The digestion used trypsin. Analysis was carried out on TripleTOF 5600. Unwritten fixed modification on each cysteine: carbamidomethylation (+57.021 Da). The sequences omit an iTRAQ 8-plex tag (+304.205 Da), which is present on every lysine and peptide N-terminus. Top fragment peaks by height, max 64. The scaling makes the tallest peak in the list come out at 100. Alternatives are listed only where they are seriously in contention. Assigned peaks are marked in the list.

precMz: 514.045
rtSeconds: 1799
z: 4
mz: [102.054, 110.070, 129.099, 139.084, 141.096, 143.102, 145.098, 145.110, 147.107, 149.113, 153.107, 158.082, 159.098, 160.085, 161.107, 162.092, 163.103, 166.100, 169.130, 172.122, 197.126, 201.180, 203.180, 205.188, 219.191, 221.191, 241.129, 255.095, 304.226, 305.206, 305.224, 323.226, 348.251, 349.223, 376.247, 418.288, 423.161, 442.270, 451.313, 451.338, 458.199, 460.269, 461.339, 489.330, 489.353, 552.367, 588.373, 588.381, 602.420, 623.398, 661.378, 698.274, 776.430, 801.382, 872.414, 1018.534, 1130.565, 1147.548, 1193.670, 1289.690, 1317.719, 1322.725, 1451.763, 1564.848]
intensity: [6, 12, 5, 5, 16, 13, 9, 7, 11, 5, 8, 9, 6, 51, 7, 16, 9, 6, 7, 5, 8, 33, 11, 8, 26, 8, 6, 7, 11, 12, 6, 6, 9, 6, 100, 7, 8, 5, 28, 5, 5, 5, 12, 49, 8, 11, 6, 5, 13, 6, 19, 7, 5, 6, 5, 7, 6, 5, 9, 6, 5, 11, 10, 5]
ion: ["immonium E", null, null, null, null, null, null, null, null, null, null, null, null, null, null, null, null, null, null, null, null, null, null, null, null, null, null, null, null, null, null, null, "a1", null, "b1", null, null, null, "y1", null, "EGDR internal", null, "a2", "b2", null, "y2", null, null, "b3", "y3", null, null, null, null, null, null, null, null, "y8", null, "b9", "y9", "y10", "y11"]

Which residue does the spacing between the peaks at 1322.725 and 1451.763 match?
The spacing of 129.038 matches glutamate (E), whose residue mass is 129.043.

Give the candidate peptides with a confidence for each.
AIIEEGDREIATK (0.99)

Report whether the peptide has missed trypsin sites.
missed=1; after R8.

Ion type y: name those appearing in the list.
y1, y2, y3, y8, y9, y10 and y11.